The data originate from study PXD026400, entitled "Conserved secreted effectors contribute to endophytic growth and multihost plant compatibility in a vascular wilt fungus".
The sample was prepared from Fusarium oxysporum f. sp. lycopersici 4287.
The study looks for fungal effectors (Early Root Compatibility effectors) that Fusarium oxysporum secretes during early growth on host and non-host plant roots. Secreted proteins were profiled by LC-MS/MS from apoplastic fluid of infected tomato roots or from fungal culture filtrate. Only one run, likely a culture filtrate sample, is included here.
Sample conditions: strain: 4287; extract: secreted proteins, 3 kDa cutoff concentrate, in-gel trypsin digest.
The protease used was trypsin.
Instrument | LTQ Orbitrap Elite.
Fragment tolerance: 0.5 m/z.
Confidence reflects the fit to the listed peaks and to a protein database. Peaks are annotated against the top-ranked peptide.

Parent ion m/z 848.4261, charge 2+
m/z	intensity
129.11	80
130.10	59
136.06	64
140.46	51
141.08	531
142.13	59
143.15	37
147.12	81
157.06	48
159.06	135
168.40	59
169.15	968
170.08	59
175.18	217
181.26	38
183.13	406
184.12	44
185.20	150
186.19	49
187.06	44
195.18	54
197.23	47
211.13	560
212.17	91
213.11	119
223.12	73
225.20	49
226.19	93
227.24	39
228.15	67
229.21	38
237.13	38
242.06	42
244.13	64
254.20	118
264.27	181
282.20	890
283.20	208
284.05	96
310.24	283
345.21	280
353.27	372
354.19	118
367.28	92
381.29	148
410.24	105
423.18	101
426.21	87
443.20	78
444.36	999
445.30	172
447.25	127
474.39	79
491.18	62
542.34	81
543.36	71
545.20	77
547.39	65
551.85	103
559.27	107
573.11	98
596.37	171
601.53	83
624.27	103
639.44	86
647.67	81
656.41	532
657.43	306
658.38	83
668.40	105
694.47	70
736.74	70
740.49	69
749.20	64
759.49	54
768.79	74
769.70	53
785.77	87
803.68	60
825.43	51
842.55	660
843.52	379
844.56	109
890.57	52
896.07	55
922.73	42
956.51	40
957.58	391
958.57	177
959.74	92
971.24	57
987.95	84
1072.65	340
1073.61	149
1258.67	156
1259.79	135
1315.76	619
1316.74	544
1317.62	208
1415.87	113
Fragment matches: 175.18 = y1, 345.21 = y3, 444.36 = y4, 559.27 = y5, 656.41 = y6, 842.55 = y7, 957.58 = y8, 1072.65 = y9, 1258.67 = y10, 1315.76 = y11, 169.15 = b2, 282.20 = b3, 381.29 = b4, 624.27 = b6, 542.34 = y5-NH3, 639.44 = y6-NH3, 825.43 = y7-NH3, 264.27 = b3-H2O, 141.08 = a2, 254.20 = a3, 353.27 = a4, 410.24 = a5, 596.37 = a6, 159.06 = imm. W, 445.30 = y4 isotope, 843.52 = y7 isotope, 958.57 = y8 isotope, 1073.61 = y9 isotope, 1259.79 = y10 isotope, 1316.74 = y11 isotope
Peptide candidates:
1) APLVGWDN[Deamidated]WPDVGLR	almost certain
Elemental formula: C79H114N20O22
Error: -2.4 ppm
Matched intensity: 60%
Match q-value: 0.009
From protein: Secreted protein (FOXG_12378, A0A0J9VPX1)
Measured neutral mass: 1694.838 Da
Residues the ladder does not order: A1-P2, G13-L14